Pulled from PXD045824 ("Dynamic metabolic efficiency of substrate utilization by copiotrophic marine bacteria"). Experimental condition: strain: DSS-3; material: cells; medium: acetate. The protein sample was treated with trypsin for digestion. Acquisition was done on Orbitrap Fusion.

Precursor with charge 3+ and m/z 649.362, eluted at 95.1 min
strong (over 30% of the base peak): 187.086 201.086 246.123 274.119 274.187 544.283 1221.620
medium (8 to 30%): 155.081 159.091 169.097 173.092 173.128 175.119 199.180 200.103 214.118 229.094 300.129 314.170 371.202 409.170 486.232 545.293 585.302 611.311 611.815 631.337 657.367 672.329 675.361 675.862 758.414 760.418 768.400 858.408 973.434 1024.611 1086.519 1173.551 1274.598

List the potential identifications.
AELLGIKPENIHIEDVR (firm)

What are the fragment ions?
175.119,y1
274.187,y2
631.337,y5
768.400,y6
1221.620,y10
611.311,y10 2+
675.361,y11 2+
760.418,y13 2+
201.086,b2
314.170,b3
371.202,y3-H2O
173.092,a2
611.815,y10 2+ 13C
675.862,y11 2+ 13C
Probable second peptide in the scan: SWVNNATSLDWSVDHSK [z=3] - b2 274.119, y4 486.232, y5 585.302, y6 672.329, y7 858.408, y8 973.434, y9 1086.519, y10 1173.551, y11 1274.598